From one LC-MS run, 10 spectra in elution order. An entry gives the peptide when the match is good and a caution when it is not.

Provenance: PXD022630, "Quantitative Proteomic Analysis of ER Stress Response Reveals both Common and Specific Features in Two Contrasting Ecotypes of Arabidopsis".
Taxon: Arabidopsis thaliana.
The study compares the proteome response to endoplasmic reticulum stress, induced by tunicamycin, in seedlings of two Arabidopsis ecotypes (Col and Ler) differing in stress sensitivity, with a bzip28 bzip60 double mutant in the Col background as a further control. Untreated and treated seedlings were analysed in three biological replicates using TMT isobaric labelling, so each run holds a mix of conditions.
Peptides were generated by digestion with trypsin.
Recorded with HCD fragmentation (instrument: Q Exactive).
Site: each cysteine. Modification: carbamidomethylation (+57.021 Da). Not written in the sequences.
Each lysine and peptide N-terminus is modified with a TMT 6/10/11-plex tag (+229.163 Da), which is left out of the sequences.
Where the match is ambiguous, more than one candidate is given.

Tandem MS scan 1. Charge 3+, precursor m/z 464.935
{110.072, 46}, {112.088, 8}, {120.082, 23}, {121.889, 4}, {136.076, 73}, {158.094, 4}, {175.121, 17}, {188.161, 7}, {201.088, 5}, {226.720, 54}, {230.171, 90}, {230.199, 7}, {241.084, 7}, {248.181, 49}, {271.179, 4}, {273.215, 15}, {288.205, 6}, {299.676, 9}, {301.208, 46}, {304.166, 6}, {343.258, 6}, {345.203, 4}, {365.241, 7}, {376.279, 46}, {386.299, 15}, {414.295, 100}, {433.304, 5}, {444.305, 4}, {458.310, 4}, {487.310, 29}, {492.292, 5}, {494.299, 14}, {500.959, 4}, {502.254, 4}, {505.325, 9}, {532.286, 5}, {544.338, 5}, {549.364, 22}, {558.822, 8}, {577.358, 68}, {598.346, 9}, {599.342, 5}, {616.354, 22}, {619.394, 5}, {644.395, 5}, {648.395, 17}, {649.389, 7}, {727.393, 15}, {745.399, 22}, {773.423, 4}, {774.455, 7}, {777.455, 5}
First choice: ALYAEE(-18.01)EK
Certainty: 65%
Could also be: ALYAEEE(-18.01)K - 25%
What each peak is for the first candidate: 414.295 -> b2; 230.171 -> cleaved tag; 136.076 -> imm Y; 577.358 -> b3; 376.279 -> y1; 301.208 -> b1; 487.310 -> y2-H2O; 745.399 -> y4; 616.354 -> y3; 549.364 -> a3; 648.395 -> b4; 386.299 -> a2; 727.393 -> y4-H2O; 273.215 -> a1; 598.346 -> y3-H2O; 505.325 -> y2; 299.676 -> y3-H2O^2+; 649.389 -> b4 isotope; 241.084 -> int(EE(-18.01)); 599.342 -> y3-H2O isotope; 201.088 -> int(AE)

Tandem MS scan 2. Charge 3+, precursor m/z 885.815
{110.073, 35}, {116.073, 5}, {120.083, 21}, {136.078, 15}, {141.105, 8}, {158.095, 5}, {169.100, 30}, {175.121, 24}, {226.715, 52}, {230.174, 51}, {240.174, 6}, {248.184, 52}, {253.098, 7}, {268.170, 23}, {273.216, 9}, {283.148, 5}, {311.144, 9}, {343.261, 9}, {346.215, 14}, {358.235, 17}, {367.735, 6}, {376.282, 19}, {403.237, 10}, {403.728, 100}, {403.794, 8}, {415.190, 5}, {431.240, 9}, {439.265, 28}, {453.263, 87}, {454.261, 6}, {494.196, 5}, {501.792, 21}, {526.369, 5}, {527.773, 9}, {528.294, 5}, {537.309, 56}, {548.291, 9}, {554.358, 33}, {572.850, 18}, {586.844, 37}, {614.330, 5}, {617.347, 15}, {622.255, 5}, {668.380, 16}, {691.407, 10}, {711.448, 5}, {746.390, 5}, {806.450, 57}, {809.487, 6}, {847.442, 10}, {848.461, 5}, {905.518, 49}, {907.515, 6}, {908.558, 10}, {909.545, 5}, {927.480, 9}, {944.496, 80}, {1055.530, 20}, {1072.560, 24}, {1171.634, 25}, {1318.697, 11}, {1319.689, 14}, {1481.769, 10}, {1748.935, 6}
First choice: QPVHDVPAVYFVQPTESNLQR picked at isotope +2
Certainty: 99%
What each peak is: 403.728 -> b5^2+; 453.263 -> b6^2+; 944.496 -> y8; 806.450 -> b5; 537.309 -> b8^2+; 230.174 -> cleaved tag; 905.518 -> b6; 586.844 -> b9^2+; 110.073 -> imm H; 554.358 -> b3; 169.100 -> int(PA); 1171.634 -> y10; 1072.560 -> y9; 175.121 -> y1; 268.170 -> int(VPA); 501.792 -> b7^2+; 120.083 -> imm F; 1055.530 -> y9-NH3; 358.235 -> b1; 668.380 -> b10^2+; 136.078 -> imm Y; 617.347 -> y5; 1319.689 -> y11 isotope; 346.215 -> b4^2+; 1318.697 -> y11; 1481.769 -> y12; 847.442 -> y7; 927.480 -> y8-NH3; 431.240 -> int(PAVY); 548.291 -> int(PVHDV); 527.773 -> y9-H2O^2+; 311.144 -> int(YF); 141.105 -> int(PA-CO); 253.098 -> int(HD); 1748.935 -> y15; 415.190 -> int(PTES); 746.390 -> y6; 158.095 -> y1-NH3; 526.369 -> a3; 283.148 -> int(YF-CO)

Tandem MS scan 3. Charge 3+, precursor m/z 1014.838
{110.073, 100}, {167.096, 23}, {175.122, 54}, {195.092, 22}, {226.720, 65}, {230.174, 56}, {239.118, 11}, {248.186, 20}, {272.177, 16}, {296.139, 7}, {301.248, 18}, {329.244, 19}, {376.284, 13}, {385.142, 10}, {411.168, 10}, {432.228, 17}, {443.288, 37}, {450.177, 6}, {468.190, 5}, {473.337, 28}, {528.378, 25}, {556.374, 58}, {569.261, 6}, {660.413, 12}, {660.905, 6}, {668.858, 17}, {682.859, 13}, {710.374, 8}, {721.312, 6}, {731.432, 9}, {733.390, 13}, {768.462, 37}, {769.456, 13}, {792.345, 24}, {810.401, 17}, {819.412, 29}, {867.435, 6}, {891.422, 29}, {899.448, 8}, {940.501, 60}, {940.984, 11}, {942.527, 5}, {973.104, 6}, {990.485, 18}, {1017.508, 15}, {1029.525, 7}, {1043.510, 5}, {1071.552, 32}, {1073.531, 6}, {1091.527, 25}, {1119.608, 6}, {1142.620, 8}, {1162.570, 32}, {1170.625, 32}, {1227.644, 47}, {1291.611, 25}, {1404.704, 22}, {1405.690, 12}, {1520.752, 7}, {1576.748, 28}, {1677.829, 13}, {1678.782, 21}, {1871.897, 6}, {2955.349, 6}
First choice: VNLPN(+0.98)GDMVGHTGDIEATVVACEAADR picked at isotope +1
Certainty: 90%
What each peak is: 110.073 -> imm H; 940.501 -> b7; 556.374 -> b3; 230.174 -> cleaved tag; 175.122 -> y1; 1227.644 -> b10; 443.288 -> b2; 768.462 -> b5; 1170.625 -> b9; 1071.552 -> b8; 1162.570 -> y11; 819.412 -> b14^2+; 891.422 -> y8; 1576.748 -> y15; 528.378 -> a3; 1091.527 -> y10; 1291.611 -> y12; 792.345 -> y7; 167.096 -> int(GH-CO); 1404.704 -> y13; 195.092 -> int(GH); 329.244 -> b1; 301.248 -> a1; 990.485 -> y9; 810.401 -> b14-H2O^2+; 432.228 -> y4; 1017.508 -> b18-H2O^2+; 769.456 -> b5 isotope; 682.859 -> b11^2+; 1677.829 -> y16; 733.390 -> b12^2+; 1405.690 -> y13 isotope; 239.118 -> int(HT); 385.142 -> int(PN(+0.98)GD); 411.168 -> int(HTGD); 1142.620 -> a9; 296.139 -> int(GHT); 1073.531 -> y10-H2O; 721.312 -> y6; 867.435 -> b15-NH3^2+; 1871.897 -> y18

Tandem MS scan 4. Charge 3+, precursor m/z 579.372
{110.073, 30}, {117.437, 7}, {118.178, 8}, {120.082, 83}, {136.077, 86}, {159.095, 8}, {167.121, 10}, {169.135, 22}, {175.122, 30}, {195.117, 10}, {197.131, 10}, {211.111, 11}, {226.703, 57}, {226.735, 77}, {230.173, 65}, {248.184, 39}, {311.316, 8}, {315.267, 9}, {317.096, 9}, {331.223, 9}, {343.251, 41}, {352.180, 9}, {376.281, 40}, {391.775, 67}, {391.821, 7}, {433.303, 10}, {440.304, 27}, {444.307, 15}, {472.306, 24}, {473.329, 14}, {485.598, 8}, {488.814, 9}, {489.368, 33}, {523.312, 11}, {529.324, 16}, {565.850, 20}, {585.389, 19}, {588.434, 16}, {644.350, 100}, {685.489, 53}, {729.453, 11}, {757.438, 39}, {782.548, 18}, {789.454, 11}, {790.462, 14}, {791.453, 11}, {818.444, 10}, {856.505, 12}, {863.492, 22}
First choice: IADDLVPPPVLK picked at isotope +1
Certainty: 99%
What each peak is: 644.350 -> b4; 391.775 -> y5^2+; 230.173 -> cleaved tag; 685.489 -> y4; 343.251 -> b1; 376.281 -> y1; 757.438 -> b5; 489.368 -> y2; 440.304 -> y6^2+; 782.548 -> y5; 588.434 -> y3; 529.324 -> b3; 856.505 -> b6; 315.267 -> a1

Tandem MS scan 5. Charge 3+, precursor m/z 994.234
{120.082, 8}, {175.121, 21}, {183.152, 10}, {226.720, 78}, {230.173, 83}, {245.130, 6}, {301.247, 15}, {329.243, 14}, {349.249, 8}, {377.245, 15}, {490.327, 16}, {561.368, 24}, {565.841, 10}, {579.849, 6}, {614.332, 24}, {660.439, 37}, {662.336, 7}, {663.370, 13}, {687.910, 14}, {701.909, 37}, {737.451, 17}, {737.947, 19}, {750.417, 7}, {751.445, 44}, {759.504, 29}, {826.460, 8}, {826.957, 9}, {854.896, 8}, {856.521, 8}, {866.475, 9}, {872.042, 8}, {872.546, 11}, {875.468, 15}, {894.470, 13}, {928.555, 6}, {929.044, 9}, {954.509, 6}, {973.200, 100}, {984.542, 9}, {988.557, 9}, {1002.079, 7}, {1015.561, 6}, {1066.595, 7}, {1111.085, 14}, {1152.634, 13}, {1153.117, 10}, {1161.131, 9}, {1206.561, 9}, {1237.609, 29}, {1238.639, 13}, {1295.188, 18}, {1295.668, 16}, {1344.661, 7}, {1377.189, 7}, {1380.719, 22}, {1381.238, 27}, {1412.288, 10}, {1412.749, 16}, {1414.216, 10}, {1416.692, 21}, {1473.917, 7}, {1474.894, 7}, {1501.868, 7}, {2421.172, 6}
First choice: FLAVVPETLEGKPYTNSAVLCGR picked at isotope +1
Certainty: 99%
What each peak is: 230.173 -> cleaved tag; 660.439 -> b4; 759.504 -> b5; 1237.609 -> y11; 561.368 -> b3; 175.121 -> y1; 490.327 -> b2; 377.245 -> b1; 1111.085 -> y18^2+; 872.546 -> b12^2+ isotope; 1153.117 -> b17^2+; 826.957 -> y13^2+ isotope; 120.082 -> imm F; 826.460 -> y13^2+; 872.042 -> b12^2+; 349.249 -> a1; 1002.079 -> b14^2+

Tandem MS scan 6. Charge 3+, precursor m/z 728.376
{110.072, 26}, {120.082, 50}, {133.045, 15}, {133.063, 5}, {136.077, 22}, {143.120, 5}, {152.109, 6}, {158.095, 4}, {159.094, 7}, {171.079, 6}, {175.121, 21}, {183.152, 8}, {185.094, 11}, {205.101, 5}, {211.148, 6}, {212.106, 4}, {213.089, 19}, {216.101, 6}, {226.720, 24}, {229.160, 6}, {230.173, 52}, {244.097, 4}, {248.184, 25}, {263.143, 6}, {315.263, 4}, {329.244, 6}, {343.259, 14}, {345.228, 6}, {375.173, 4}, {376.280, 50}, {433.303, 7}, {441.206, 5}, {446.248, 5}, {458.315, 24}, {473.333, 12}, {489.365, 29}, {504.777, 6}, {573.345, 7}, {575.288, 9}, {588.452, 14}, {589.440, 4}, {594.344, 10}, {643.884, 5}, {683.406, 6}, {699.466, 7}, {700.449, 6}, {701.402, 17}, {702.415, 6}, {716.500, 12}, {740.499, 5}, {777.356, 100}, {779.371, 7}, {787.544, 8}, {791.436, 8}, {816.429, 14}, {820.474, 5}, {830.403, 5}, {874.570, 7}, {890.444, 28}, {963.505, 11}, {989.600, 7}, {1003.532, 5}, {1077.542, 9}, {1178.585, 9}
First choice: DTESDILTNFDQDLGIR picked at isotope +2
Certainty: 95%
What each peak is: 777.356 -> b5; 230.173 -> cleaved tag; 120.082 -> imm F; 890.444 -> b6; 458.315 -> y4; 175.121 -> y1; 701.402 -> y6; 816.429 -> y7; 963.505 -> y8; 1077.542 -> y9; 1178.585 -> y10; 575.288 -> b3; 573.345 -> y5; 702.415 -> y6 isotope; 345.228 -> y3; 1003.532 -> b7; 446.248 -> b2; 158.095 -> y1-NH3

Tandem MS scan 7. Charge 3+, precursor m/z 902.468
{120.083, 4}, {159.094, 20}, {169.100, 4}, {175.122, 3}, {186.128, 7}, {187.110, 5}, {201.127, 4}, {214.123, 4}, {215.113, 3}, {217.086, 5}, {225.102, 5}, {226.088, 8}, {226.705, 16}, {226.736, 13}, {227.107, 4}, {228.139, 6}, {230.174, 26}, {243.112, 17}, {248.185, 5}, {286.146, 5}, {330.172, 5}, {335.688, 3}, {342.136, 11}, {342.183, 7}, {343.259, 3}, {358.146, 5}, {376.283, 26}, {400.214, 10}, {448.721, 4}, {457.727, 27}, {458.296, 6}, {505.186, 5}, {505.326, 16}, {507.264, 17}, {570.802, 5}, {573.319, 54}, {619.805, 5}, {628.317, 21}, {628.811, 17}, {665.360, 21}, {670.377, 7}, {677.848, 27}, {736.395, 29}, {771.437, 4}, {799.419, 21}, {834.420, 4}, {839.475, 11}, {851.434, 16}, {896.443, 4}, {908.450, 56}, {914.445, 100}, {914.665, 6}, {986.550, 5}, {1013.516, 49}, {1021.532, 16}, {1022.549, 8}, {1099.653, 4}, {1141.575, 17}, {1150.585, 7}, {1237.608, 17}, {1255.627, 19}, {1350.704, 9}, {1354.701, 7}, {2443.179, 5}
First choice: LDDPEDVQNVISEIGDACEK picked at isotope +1
Certainty: 99%
What each peak is: 914.445 -> b6; 908.450 -> y6; 573.319 -> b3; 1013.516 -> b7; 736.395 -> y4; 230.174 -> cleaved tag; 376.283 -> y1; 665.360 -> y3; 799.419 -> b5; 1255.627 -> b9; 243.112 -> int(QN); 1141.575 -> b8; 1237.608 -> y9; 1021.532 -> y7; 505.326 -> y2; 851.434 -> y5; 342.136 -> int(DPE); 1350.704 -> y10; 1022.549 -> y7 isotope; 342.183 -> int(VQN); 1354.701 -> b10; 1150.585 -> y8; 186.128 -> int(NV-CO); 670.377 -> b4; 228.139 -> int(VQ); 458.296 -> b2; 330.172 -> int(ISE); 286.146 -> int(IGD); 217.086 -> int(SE); 214.123 -> int(NV); 896.443 -> precursor-NH3^3+; 227.107 -> int(PE); 201.127 -> int(IS); 215.113 -> int(QN-CO); 343.259 -> b1

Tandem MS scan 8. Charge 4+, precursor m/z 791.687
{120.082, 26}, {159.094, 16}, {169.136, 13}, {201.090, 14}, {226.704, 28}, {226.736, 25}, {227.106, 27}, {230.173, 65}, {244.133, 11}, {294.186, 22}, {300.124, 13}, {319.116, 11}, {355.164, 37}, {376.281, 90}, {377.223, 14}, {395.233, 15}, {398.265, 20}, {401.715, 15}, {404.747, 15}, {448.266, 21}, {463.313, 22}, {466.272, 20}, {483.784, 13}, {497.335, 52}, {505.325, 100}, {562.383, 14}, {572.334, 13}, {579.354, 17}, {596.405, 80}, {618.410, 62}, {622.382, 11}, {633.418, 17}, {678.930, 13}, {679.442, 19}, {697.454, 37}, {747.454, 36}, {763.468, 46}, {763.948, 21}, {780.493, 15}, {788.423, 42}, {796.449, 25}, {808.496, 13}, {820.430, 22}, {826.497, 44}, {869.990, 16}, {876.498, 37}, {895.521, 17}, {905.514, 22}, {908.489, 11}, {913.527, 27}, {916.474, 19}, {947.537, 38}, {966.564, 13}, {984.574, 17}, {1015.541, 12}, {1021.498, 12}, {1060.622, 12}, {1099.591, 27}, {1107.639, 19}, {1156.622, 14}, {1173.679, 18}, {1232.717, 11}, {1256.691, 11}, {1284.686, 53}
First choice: PAVVTESADGQPEQPPVTAIAEELEK
Certainty: 99%
What each peak is: 505.325 -> y2; 376.281 -> y1; 596.405 -> b4; 230.173 -> cleaved tag; 618.410 -> y3; 1284.686 -> b11; 497.335 -> b3; 826.497 -> b6; 947.537 -> y6; 355.164 -> int(QPE); 697.454 -> b5; 876.498 -> y5; 747.454 -> y4; 1099.591 -> b9; 227.106 -> int(PE); 913.527 -> b7; 294.186 -> int(PPV); 398.265 -> b2; 466.272 -> int(PPVTA); 679.442 -> b5-H2O; 579.354 -> int(PPVTAI); 984.574 -> b8; 895.521 -> b7-H2O; 395.233 -> int(PPVT); 201.090 -> int(AE); 1156.622 -> b10; 966.564 -> b8-H2O; 1060.622 -> y7; 1256.691 -> a11; 1232.717 -> y9

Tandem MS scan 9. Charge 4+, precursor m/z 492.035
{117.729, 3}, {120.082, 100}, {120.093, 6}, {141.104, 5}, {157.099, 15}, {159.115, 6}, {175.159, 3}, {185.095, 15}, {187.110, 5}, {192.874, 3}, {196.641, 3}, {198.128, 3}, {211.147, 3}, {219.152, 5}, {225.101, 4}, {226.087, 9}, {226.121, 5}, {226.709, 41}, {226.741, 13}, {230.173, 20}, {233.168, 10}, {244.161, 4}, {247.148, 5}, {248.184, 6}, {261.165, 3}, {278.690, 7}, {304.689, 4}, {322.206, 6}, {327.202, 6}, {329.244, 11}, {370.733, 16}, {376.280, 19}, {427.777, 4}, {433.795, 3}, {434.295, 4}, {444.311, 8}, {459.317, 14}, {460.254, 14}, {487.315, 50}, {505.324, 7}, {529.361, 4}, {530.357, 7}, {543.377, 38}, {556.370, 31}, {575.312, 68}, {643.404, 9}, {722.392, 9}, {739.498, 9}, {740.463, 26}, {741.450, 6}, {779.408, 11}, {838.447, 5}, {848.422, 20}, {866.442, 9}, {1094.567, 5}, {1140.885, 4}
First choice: VMDFGSVFLPSPT(-18.01)K
Certainty: 90%
What each peak is: 120.082 -> imm F; 575.312 -> b3; 556.370 -> y3; 740.463 -> y5; 230.173 -> cleaved tag; 848.422 -> b6-H2O; 376.280 -> y1; 370.733 -> y5^2+; 157.099 -> int(PS-CO); 185.095 -> int(PS); 459.317 -> y2; 779.408 -> b5; 329.244 -> b1; 233.168 -> int(FL-CO); 722.392 -> b4; 866.442 -> b6; 643.404 -> y4; 278.690 -> y3^2+; 322.206 -> y4^2+; 159.115 -> int(SV-CO); 838.447 -> a6; 247.148 -> int(VF); 187.110 -> int(SV); 1094.567 -> b8-H2O; 219.152 -> int(VF-CO); 211.147 -> int(LP); 261.165 -> int(FL)

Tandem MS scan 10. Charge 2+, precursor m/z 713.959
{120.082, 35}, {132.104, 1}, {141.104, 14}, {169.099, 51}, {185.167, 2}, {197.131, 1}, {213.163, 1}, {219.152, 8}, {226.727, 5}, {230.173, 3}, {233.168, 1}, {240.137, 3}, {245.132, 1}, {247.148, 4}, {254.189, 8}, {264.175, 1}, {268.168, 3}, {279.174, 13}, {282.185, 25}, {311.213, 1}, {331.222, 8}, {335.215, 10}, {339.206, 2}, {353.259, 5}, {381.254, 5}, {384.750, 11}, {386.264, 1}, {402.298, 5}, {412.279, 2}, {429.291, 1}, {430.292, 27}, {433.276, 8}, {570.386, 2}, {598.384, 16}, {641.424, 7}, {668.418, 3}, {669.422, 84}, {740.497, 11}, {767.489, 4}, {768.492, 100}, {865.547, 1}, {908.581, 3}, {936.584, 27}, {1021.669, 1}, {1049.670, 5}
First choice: TVPAAVPAIVFL
Certainty: 99%
What each peak is: 768.492 -> b6; 669.422 -> b5; 169.099 -> int(PA); 120.082 -> imm F; 430.292 -> b2; 936.584 -> b8; 282.185 -> int(PAI); 598.384 -> b4; 141.104 -> int(PA-CO); 279.174 -> y2; 740.497 -> a6; 219.152 -> int(VF-CO); 331.222 -> b1; 641.424 -> a5; 1049.670 -> b9; 381.254 -> int(VPAI); 402.298 -> a2; 247.148 -> int(VF); 240.137 -> int(PAA); 908.581 -> a8; 230.173 -> cleaved tag; 268.168 -> int(VPA); 185.167 -> int(IV-CO); 339.206 -> int(VPAA); 412.279 -> b2-H2O; 570.386 -> a4; 132.104 -> y1; 213.163 -> int(IV); 1021.669 -> a9; 197.131 -> int(VP); 865.547 -> b7